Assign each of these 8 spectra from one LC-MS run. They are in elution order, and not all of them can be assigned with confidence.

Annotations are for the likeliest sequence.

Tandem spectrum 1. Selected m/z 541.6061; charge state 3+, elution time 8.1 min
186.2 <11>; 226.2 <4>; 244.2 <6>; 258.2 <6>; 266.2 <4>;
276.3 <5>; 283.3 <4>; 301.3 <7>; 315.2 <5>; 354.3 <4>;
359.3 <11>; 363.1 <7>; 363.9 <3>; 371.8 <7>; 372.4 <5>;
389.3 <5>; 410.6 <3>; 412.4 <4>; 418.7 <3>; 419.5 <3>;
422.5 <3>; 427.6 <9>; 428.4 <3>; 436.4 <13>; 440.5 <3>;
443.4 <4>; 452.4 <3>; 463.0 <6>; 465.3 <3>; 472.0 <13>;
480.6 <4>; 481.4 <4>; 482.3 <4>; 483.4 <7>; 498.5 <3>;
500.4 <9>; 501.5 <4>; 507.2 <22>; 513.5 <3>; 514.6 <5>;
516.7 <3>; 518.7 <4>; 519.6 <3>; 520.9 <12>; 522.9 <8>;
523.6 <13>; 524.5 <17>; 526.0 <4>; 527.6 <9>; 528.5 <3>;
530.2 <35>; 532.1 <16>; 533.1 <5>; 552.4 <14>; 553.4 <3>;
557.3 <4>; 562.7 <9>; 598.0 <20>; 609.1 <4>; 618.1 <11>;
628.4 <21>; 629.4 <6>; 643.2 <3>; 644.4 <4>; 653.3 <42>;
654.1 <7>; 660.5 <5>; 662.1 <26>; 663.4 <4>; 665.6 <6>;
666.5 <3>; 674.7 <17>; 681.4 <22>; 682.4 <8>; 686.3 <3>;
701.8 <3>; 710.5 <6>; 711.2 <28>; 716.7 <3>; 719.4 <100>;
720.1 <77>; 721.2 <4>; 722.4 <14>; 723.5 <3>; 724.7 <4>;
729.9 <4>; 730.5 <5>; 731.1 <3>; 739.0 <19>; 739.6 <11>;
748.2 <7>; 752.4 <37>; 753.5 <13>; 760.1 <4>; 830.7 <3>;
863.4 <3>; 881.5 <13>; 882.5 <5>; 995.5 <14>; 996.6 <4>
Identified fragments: 186.2 = b2; 258.2 = y2-18; 276.3 = y2; 389.3 = y3; 436.4 = b8(2+); 472.0 = b9(2+); 500.4 = b5; 501.5 = b5 13C; 522.9 = y13(3+); 552.4 = y4; 553.4 = y4 13C; 562.7 = y9(2+); 598.0 = y10(2+); 618.1 = b11(2+); 628.4 = b6; 629.4 = b6 13C; 662.1 = y11(2+); 674.7 = b12(2+); 681.4 = y5; 682.4 = y5 13C; 719.4 = y12(2+); 739.0 = b13(2+); 752.4 = y6; 753.5 = y6 13C; 881.5 = y7; 882.5 = y7 13C; 995.5 = y8; 996.6 = y8 13C
Interpretation: GKDQAKNEAEYIEK, probability 99%
Mods: none
Cleavages seen: 13 of 13
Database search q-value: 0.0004

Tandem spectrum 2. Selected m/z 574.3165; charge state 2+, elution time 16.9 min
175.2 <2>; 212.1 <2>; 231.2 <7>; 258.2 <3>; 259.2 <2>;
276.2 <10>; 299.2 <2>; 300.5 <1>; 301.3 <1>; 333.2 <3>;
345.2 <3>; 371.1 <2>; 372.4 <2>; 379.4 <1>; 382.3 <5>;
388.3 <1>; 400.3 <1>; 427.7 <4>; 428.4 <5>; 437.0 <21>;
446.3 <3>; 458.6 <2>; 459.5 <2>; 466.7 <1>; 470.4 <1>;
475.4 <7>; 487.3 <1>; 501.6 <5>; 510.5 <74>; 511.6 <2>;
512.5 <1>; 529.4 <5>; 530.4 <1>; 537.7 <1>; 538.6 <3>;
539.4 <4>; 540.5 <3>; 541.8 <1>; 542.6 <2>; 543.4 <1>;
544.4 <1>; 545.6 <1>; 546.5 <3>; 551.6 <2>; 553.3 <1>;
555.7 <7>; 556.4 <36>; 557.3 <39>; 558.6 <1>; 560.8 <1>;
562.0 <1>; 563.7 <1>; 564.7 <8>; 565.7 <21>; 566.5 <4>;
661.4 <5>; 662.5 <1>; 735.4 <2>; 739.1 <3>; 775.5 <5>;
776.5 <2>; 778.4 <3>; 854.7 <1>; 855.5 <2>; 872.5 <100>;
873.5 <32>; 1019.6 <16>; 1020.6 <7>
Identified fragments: 258.2 = b2-18; 276.2 = b2; 345.2 = a3; 437.0 = y8(2+); 475.4 = y4; 510.5 = y9(2+); 556.4 = b5-18; 557.3 = b5-17 or y5-17; 565.7 = precursor-18(2+); 661.4 = y6; 662.5 = y6 13C; 775.5 = y7; 776.5 = y7 13C; 872.5 = y8; 873.5 = y8 13C; 1019.6 = y9; 1020.6 = y9 13C
Interpretation: KFPNSVSNVR, probability 99%
Mods: none
Cleavages seen: 5 of 9
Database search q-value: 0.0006

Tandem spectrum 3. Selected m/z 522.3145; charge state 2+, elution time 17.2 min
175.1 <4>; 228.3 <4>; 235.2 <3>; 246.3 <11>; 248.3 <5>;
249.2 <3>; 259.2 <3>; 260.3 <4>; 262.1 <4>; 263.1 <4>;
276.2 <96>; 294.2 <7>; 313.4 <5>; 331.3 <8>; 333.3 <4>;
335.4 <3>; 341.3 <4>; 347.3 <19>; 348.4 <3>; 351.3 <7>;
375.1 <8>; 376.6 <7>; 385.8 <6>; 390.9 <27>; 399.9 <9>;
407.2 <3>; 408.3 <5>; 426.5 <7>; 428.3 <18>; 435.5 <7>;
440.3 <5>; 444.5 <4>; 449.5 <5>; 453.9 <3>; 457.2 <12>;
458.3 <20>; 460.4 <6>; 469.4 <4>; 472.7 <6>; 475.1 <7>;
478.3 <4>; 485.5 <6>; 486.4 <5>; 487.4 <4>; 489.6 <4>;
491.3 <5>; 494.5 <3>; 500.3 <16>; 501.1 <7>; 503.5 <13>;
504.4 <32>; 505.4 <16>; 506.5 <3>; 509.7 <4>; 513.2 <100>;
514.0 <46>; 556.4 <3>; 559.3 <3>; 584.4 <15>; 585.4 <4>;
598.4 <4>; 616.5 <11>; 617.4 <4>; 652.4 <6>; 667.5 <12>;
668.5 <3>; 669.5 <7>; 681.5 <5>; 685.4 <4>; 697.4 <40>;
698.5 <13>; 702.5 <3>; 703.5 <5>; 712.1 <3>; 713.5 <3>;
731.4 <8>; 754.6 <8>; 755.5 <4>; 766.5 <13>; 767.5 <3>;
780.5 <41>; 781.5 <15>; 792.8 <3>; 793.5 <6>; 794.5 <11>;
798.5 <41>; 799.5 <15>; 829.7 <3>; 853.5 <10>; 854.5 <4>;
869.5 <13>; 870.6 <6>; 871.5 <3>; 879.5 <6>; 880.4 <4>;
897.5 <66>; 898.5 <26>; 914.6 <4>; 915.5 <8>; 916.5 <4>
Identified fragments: 246.3 = y2; 347.3 = y3; 399.9 = b8(2+); 428.3 = b4; 460.4 = y4; 513.2 = precursor-18(2+); 559.3 = y5; 584.4 = b6; 585.4 = b6 13C; 616.5 = y6; 617.4 = y6 13C; 697.4 = b7; 698.5 = b7 13C; 713.5 = y7-18; 731.4 = y7; 780.5 = b8-18; 798.5 = b8; 799.5 = b8 13C; 869.5 = y8-18 or a9; 879.5 = b9-18; 897.5 = b9; 898.5 = b9 13C
Interpretation: VGRDGVITVK, probability 99%
Mods: none
Cleavages seen: 7 of 9
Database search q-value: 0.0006

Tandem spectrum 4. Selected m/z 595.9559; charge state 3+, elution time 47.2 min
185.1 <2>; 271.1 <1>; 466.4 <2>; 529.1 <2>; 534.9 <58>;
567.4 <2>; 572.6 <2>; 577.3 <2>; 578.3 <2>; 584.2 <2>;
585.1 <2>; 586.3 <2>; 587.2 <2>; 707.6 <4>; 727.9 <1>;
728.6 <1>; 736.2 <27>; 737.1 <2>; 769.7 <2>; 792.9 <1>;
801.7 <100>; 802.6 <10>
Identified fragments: 534.9 = y13(3+); 572.6 = y14(3+); 707.6 = y11(2+); 736.2 = y12(2+); 801.7 = y13(2+)
Interpretation: AIMGNM(ox)TVEEIYKDR, probability 75%; or AIM(ox)GNMTVEEIYKDR, probability 15%

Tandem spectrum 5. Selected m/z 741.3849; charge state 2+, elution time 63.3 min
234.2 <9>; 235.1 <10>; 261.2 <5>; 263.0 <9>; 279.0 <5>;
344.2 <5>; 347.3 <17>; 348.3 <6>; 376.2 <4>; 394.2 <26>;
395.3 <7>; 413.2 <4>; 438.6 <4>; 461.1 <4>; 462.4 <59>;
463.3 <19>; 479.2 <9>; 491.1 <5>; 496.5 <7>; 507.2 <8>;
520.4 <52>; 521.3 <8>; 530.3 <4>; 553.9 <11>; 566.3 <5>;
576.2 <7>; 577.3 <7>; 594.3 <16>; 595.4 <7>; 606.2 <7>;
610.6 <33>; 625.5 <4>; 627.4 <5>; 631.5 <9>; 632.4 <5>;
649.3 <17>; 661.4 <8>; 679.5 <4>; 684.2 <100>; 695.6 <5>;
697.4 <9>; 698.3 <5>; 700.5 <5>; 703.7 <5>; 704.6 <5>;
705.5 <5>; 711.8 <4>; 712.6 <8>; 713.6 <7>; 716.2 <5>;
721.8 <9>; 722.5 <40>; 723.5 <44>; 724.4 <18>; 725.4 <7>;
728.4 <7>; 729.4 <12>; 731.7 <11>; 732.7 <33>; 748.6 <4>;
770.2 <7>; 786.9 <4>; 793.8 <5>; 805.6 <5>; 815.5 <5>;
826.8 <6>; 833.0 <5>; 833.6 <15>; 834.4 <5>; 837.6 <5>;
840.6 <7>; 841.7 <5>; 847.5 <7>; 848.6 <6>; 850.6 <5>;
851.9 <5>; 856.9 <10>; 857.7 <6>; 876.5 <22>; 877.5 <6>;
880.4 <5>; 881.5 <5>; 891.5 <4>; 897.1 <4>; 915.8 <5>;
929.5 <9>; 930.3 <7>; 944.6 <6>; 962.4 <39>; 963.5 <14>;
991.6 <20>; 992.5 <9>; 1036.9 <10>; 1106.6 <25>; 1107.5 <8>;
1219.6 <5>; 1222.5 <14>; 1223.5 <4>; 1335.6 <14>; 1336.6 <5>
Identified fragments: 235.1 = a2; 263.0 = b2; 376.2 = b3; 491.1 = b4; 520.4 = y4; 521.3 = y4 13C; 553.9 = y9(2+); 606.2 = b5; 610.6 = y10(2+); 631.5 = y5-18; 649.3 = y5; 684.2 = y11(2+); 732.7 = precursor-18(2+); 748.6 = y6; 815.5 = b7-18; 833.6 = b7; 834.4 = b7 13C; 876.5 = y7; 877.5 = y7 13C; 944.6 = b8-18; 962.4 = b8; 963.5 = b8 13C; 991.6 = y8; 992.5 = y8 13C; 1106.6 = y9; 1107.5 = y9 13C; 1219.6 = y10; 1222.5 = b10; 1223.5 = b10 13C; 1335.6 = b11; 1336.6 = b11 13C
Interpretation: DFLDDKVEPYLK, probability 99%
Mods: none
Cleavages seen: 10 of 11
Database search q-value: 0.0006

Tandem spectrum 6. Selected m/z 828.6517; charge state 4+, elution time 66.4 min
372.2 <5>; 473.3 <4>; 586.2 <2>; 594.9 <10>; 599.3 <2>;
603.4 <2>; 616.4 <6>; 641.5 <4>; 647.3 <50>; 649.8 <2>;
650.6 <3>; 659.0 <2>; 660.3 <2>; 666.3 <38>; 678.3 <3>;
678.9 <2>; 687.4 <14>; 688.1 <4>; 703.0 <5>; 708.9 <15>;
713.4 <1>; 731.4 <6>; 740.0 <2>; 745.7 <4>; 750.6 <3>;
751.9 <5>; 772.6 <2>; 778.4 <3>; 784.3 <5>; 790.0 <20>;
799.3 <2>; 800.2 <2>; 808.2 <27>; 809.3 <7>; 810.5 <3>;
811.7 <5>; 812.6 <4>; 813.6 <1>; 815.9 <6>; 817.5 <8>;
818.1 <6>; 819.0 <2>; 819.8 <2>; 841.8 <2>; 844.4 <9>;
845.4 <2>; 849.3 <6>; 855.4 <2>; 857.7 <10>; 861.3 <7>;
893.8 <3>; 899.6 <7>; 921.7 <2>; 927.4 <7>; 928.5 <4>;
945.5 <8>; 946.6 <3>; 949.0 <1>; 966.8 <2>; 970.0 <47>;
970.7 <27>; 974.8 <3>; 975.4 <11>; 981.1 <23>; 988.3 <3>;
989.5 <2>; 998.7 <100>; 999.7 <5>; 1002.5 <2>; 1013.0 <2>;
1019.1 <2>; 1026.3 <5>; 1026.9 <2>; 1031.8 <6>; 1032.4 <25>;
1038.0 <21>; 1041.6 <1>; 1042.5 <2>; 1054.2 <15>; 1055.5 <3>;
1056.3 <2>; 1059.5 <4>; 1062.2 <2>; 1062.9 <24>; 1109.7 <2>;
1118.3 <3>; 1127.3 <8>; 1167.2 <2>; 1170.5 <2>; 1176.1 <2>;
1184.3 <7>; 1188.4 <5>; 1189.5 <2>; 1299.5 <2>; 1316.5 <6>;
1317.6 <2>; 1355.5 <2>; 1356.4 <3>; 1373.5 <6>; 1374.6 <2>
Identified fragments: 372.2 = b4; 594.9 = b11(2+); 616.4 = b6; 647.3 = y16(3+); 666.3 = y17(3+); 687.4 = b13(2+); 708.9 = y18(3+); 731.4 = b7; 790.0 = y20(3+); 808.2 = y13(2+); 817.5 = y21-18(3+); 844.4 = b8; 845.4 = b8 13C; 857.7 = y14(2+); 945.5 = b9; 946.6 = b9 13C; 970.0 = y16(2+); 981.1 = y25(3+); 998.7 = y17(2+); 1038.0 = y27(3+); 1059.5 = b10; 1062.9 = y18(2+); 1127.3 = y19(2+); 1184.3 = y20(2+); 1188.4 = b11; 1189.5 = b11 13C; 1316.5 = b12; 1317.6 = b12 13C; 1373.5 = b13; 1374.6 = b13 13C
Interpretation: TVGNPFDLTNEQGPQVDQEQTDKIM(ox)SYIK, probability 99%
Mods: oxidation on M25
Cleavages seen: 12 of 28
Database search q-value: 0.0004

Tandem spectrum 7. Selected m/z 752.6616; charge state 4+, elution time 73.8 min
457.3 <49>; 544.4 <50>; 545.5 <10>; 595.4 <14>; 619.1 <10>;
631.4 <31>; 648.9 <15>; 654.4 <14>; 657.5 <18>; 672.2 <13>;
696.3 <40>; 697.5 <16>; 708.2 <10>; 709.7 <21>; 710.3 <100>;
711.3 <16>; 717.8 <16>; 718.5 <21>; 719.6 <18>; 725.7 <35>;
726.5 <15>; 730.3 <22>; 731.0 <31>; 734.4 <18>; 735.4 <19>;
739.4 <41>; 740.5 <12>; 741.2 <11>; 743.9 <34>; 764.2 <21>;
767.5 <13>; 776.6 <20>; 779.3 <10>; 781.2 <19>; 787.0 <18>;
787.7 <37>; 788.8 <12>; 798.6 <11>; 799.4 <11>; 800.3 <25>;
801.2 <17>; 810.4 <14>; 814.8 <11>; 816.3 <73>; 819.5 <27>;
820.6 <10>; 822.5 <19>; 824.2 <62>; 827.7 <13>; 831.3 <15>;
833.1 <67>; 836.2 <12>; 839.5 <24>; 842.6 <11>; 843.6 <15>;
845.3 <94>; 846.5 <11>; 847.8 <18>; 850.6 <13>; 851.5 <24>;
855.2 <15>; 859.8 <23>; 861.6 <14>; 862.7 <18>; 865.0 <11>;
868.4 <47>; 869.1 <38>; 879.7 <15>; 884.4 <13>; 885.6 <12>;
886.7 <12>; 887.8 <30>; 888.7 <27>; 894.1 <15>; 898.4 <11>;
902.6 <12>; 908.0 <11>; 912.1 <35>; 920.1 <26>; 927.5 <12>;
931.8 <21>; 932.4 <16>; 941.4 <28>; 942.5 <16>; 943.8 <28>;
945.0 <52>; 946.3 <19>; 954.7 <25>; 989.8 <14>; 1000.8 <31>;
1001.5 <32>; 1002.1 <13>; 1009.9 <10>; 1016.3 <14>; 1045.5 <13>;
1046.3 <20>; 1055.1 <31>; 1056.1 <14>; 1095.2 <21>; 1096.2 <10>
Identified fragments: 457.3 = y4; 544.4 = y5; 631.4 = y6; 718.5 = y7; 776.6 = b14(2+); 819.5 = y8; 820.6 = y8 13C; 833.1 = b15(2+); 836.2 = y17(2+); 868.4 = b16(2+); 912.1 = b17(2+)
Interpretation: TLTDNQFHIPVAITLASPVAVTSSSPNVK, probability 99%
Mods: none
Cleavages seen: 10 of 28
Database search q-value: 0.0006

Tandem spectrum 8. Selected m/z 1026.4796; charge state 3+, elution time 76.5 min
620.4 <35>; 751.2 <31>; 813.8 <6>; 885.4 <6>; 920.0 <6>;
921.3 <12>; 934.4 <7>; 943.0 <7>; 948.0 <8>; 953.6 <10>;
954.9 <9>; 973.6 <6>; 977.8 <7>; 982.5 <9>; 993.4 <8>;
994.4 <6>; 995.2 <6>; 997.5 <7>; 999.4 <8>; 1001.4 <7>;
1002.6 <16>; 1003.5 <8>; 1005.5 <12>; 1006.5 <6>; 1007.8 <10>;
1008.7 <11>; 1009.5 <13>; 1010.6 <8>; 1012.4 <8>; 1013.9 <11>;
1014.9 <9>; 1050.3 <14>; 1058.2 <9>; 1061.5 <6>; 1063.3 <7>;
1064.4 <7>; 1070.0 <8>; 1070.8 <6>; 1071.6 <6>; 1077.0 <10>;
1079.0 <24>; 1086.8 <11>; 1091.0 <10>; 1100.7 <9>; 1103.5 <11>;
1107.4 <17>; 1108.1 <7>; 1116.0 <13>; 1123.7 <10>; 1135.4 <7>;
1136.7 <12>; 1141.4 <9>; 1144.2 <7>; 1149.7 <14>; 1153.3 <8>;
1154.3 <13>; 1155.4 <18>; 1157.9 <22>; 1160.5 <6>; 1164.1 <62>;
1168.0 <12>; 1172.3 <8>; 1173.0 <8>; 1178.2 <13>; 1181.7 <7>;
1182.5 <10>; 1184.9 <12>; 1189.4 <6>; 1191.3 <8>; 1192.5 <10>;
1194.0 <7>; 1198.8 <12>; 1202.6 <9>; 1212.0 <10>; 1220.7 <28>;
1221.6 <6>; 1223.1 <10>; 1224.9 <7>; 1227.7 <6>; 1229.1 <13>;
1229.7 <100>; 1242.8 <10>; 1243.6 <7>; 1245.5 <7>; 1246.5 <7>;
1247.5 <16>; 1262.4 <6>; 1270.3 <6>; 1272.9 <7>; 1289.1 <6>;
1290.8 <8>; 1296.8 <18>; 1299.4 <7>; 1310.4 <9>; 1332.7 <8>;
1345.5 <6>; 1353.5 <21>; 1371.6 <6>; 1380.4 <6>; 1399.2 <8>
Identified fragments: 620.4 = y6; 751.2 = y7; 921.3 = y9; 982.5 = y18(2+); 1001.4 = b9; 1079.0 = b19(2+); 1107.4 = b20(2+); 1164.1 = b21(2+); 1181.7 = y11; 1229.7 = b22(2+); 1290.8 = y23(2+); 1380.4 = b25(2+)
Interpretation: GVFHGIENFINEASYMSM(ox)IGLMPGFGDK, probability 70%; or GVFHGIENFINEASYM(ox)SMIGLMPGFGDK, probability 20%

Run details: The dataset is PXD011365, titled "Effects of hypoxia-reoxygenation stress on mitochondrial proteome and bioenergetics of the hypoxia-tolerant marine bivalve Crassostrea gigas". This one is from Magallana gigas. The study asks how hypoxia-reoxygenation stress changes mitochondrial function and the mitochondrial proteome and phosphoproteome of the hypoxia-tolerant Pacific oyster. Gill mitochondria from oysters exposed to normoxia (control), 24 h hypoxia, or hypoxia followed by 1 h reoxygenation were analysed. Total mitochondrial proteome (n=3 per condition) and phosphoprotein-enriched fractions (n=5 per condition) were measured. Conditions of this sample: material: gill mitochondria. The protease here was trypsin. Acquired with CID fragmentation. Fragments were measured at unit resolution, so match them within 0.5 m/z.